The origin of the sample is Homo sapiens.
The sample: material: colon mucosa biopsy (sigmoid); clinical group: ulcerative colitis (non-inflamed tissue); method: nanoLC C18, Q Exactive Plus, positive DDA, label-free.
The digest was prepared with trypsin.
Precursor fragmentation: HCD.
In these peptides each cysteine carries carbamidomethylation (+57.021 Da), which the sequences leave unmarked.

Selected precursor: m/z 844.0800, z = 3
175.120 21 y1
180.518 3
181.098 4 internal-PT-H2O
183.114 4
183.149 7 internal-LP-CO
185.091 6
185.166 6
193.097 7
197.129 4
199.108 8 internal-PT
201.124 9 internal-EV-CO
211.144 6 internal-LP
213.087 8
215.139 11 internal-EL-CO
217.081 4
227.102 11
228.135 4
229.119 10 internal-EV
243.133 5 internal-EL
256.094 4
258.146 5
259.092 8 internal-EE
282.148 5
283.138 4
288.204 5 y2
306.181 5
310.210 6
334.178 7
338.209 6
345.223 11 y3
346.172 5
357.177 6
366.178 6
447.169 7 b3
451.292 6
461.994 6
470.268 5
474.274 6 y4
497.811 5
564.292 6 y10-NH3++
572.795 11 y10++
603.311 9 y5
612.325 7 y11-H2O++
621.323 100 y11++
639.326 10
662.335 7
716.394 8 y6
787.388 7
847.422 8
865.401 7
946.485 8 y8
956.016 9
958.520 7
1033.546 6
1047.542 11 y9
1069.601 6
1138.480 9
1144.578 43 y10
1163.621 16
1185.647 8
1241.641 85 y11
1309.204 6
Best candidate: WMEVCLVEELPPTTELEEGLR
Chance of being right: 0.99
Could also be: none found
Elemental formula: C111H176N26O37S2; Calculated monoisotopic mass: 2529.2131 Da; Share of listed intensity explained: 62%; Bonds covered: 11 of 20; Organism: Homo sapiens; Measured neutral mass: 2529.218 Da